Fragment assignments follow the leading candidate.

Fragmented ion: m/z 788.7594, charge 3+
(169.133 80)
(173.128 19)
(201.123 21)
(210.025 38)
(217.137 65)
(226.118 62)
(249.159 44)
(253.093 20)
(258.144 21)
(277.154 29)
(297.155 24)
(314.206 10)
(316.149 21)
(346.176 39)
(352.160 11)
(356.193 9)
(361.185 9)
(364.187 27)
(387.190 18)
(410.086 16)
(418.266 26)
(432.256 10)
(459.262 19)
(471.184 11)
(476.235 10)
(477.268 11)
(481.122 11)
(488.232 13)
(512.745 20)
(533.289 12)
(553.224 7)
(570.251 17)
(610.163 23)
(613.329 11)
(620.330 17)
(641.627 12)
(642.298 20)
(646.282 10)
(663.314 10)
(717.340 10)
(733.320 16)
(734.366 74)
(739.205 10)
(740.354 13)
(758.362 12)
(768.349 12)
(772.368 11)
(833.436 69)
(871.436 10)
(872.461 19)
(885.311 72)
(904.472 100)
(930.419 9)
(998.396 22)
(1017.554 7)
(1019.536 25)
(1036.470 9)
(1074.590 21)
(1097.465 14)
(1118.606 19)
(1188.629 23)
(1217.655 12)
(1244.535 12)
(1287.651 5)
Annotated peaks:
m/z 418.27: y(4)
m/z 533.29: y(5) +D
m/z 620.33: y(6) +S
m/z 734.37: y(7) +N
m/z 833.44: y(8) +V
m/z 904.47: y(9) +A
m/z 1017.55: y(10) +L
m/z 1074.59: y(11) +G
m/z 1188.63: y(12) +N
m/z 277.15: b(2) +IY
m/z 364.19: b(3) +S
m/z 477.27: b(4) +L
m/z 201.12: y(4)-NH3 2+
m/z 258.14: y(5)-H2O 2+
m/z 717.34: y(7)-NH3
m/z 346.18: b(3)-H2O
m/z 459.26: b(4)-H2O
m/z 249.16: a(2)
m/z 314.21: int. SLL
m/z 316.15: int. SLD
m/z 356.19: int. NGLA
m/z 387.19: int. ASLD
Peptide call: IYSLLTASLDVNGLAVNSDATVK
Posterior probability: 0.99
PTMs: none | Mass error: -0.9 ppm | Intensity explained: 43% | Observed mass: 2363.256 Da | Order taken from the database: I1-Y2, L5-V11, A20-K23

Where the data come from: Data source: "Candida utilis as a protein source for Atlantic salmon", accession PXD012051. Organism(s): Salmo salar. The sample: material: blood plasma. Digestion protease: trypsin. Acquisition instrument: Q Exactive.